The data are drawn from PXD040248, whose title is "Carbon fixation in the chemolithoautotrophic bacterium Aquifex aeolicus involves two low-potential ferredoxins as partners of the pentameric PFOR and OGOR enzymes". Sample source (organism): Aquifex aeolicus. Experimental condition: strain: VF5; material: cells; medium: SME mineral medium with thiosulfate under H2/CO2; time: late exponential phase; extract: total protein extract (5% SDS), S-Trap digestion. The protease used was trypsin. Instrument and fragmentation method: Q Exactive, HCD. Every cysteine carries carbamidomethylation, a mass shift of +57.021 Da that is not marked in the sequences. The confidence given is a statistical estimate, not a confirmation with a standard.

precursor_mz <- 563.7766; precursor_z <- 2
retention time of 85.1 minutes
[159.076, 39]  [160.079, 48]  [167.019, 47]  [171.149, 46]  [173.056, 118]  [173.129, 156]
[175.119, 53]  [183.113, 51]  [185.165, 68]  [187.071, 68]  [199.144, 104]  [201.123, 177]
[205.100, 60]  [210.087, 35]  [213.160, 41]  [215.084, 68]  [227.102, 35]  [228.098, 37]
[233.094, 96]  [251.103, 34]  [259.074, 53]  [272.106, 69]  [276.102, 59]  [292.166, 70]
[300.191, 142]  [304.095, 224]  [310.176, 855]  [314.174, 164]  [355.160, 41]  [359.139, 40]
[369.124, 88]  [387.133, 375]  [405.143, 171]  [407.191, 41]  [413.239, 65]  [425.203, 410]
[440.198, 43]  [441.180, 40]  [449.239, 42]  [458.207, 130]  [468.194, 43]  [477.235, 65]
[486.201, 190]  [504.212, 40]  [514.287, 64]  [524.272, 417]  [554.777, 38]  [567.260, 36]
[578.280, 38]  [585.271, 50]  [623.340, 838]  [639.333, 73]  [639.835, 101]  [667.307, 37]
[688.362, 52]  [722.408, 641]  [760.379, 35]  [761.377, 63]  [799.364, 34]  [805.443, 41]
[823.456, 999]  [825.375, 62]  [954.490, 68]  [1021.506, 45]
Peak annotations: 310.176 y2+ +YK; 425.203 y3+ +D; 524.272 y4+ +V; 623.340 y5+ +V; 722.408 y6+ +V; 823.456 y7+ +T; 954.490 y8+ +M; 173.056 b2+ +DG; 304.095 b3+ +M; 405.143 b4+ +T; 504.212 b5+ +V; 292.166 y2-H2O+; 407.191 y3-H2O+; 805.443 y7-H2O+; 387.133 b4-H2O+; 486.201 b5-H2O+; 585.271 b6-H2O+; 799.364 b8-H2O+; 276.102 a3+; 554.777 prec-H2O++; 171.149 internal VV-CO; 173.129 internal TV-CO; 183.113 internal TV-H2O; 199.144 internal VV; 201.123 internal TV; 205.100 internal MT-CO; 215.084 internal MT-H2O; 233.094 internal MT; 300.191 internal TVV; 314.174 internal VVD; 413.239 internal VVVD; 477.235 internal VVDY
Best match: DGMTVVVDYK
Est. probability: 0.99
Close rivals: -
Modifications: none; Molecular formula: C49H79N11O17S; Monoisotopic mass: 1125.5376 Da; Intensity explained: 80%; Neutral mass: 1125.539 Da; Order not shown by the fragments: D1-G2, Y9-K10